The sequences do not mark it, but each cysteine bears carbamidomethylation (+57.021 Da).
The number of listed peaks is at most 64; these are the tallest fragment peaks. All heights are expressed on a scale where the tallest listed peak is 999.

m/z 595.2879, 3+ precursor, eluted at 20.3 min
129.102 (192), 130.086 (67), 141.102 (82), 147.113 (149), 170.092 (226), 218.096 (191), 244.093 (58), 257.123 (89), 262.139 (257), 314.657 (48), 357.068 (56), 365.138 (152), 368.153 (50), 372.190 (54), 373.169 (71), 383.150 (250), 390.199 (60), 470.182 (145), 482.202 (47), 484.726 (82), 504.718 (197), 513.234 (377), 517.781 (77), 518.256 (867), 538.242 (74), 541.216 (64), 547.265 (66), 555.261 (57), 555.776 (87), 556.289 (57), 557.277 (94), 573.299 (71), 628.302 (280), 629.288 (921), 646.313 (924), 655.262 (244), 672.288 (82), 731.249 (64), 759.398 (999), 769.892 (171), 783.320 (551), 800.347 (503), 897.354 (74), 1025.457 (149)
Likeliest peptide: NMHSANQK[GG]IQGAQDK, confident, 99%
Molecular formula: C71H118N26O26S | Calculated monoisotopic mass: 1782.8431 Da | Intensity explained: 82% | Cleavages seen: 13 of 14 | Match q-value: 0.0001 | Protein match: Perilipin-2 (Plin2, P43883) | Protein's organism: Mus musculus | Precursor neutral mass: 1782.842 Da
Annotated peaks: y1-H2O+ (129.102), y1-NH3+ (130.086), y1+ (147.113), a2+ (218.096), int. QD (244.093), int. QGA (257.123), y2+ (262.139), y6-H2O++ (314.657), b3-H2O+ (365.138), y3-H2O+ (372.190), y3-NH3+ (373.169), b3+ (383.150), y3+ (390.199), b4+ (470.182), b8-NH3++ (504.718), b8++ (513.234), y5+ (518.256), b5+ (541.216), y9-H2O++ (556.289), y14+++ (557.277), y6-H2O+ (628.302), y6-NH3+ (629.288), y6+ (646.313), b6+ (655.262), y7+ (759.398), y13++ (769.892), b7+ (783.320), b8+ (1025.457)

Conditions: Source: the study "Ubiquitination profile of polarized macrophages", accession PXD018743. Sample organism: Mus musculus. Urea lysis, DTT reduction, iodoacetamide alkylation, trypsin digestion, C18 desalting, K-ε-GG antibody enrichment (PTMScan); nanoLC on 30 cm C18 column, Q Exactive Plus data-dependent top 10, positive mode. Sample conditions: material: macrophages; treatment: lipopolysaccharide; extract: K-ε-GG ubiquitin remnant peptide enrichment. The protease here was trypsin. Fragmentation mode: HCD.